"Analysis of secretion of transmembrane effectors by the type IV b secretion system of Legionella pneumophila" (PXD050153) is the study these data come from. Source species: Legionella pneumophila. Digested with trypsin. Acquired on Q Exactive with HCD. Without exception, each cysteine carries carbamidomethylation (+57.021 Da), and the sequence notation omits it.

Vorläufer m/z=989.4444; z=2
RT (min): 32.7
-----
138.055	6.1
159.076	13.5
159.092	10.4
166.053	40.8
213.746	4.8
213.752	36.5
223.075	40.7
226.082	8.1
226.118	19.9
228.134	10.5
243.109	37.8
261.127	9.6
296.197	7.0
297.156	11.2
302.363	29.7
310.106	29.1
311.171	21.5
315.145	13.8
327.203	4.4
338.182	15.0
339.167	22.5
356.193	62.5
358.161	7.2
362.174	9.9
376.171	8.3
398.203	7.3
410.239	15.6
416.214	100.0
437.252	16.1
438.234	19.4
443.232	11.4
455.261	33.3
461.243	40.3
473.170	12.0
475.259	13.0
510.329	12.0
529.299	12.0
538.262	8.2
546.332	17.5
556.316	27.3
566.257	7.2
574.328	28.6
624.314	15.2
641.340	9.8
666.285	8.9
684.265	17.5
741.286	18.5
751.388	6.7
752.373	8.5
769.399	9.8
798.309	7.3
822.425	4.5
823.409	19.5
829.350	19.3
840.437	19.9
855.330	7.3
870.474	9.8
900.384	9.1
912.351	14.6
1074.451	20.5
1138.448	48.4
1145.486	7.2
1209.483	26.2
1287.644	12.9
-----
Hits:
1. QNIVWQAPEGGGGPNYSGM[Oxidation] | 0.99
Mods: oxidation on M19; Precursor error: +2.8 ppm; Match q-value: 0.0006; Observed mass: 1976.874 Da
Peak annotations:
y1	166.053
y2	223.075
y3	310.106
y4	473.170
y6	684.265
y7	741.286
y8	798.309
y9	855.330
y10	912.351
y12	1138.448
y13	1209.483
b2	243.109
b3	356.193
b4	455.261
b5	641.340
b6	769.399
b7	840.437
y2-CH4SO	159.076
y12-CH4SO	1074.451
y13-CH4SO	1145.486
b2-NH3	226.082
b3-H2O	338.182
b3-NH3	339.167
b4-H2O	437.252
b4-NH3	438.234
b5-NH3	624.314
b6-H2O	751.388
b6-NH3	752.373
b7-H2O	822.425
b7-NH3	823.409
internal NI	228.134
internal QAP	297.156
internal WQ	315.145
internal NIV	327.203
immonium W	159.092